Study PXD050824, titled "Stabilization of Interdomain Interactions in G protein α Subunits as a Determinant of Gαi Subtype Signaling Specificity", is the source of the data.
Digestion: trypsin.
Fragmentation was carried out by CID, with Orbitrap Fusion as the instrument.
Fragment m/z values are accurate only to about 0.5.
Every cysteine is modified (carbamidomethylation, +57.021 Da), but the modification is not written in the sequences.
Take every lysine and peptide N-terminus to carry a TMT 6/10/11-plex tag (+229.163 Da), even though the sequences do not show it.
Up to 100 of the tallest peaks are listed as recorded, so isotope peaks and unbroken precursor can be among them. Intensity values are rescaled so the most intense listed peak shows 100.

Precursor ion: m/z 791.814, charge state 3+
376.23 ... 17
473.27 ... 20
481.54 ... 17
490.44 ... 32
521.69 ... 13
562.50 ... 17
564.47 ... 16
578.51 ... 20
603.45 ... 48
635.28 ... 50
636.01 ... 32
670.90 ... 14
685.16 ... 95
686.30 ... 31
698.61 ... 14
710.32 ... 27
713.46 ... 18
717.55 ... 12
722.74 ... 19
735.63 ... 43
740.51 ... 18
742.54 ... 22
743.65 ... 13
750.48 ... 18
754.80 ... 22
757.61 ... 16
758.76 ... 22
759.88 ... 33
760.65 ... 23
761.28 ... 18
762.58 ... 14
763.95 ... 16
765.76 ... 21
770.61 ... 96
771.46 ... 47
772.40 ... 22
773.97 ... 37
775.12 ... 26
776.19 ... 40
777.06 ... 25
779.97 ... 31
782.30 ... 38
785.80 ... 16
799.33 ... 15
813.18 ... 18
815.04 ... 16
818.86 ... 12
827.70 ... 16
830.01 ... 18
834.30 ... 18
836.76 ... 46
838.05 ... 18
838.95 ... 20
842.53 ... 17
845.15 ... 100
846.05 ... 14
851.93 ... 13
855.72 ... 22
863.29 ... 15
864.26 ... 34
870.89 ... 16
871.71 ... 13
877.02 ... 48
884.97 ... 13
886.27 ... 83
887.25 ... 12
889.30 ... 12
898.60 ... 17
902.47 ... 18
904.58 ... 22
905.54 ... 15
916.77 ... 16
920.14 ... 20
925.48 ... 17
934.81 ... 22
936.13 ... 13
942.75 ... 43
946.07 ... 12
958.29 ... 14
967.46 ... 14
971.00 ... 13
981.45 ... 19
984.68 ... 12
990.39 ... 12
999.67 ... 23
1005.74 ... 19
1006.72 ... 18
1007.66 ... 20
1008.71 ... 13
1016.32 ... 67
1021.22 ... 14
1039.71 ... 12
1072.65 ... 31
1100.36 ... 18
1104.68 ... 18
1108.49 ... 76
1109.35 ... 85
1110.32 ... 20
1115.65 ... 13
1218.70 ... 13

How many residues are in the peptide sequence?
Its length is 15 residues.

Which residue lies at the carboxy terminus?
Lysine (K)

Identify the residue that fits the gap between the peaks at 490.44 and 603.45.
The residue mass of leucine or isoleucine (L/I) is 113.08, which matches the gap of 113.01.

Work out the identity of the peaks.
376.23 = y1, 490.44 = y2, 578.51 = b6^2, 603.45 = y3, 635.28 = b7^2, 685.16 = b8^2, 735.63 = b9^2, 836.76 = b11^2, 845.15 = y11^2, 886.27 = b12^2, 902.47 = y12^2, 904.58 = y6, 905.54 = y6 M+1, 942.75 = b13^2, 999.67 = b14^2, 1005.74 = y7, 1016.32 = y14^2, 1104.68 = y8, 1218.70 = y9

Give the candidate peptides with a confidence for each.
INLDKLNVTDSVINK (99%)

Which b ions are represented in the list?
b6, b7, b8, b9, b11, b12, b13 and b14.

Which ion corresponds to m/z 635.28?
At m/z 635.28 the ion is b7^2, which denotes the first 7 residues (INLDKLN), charge 2+.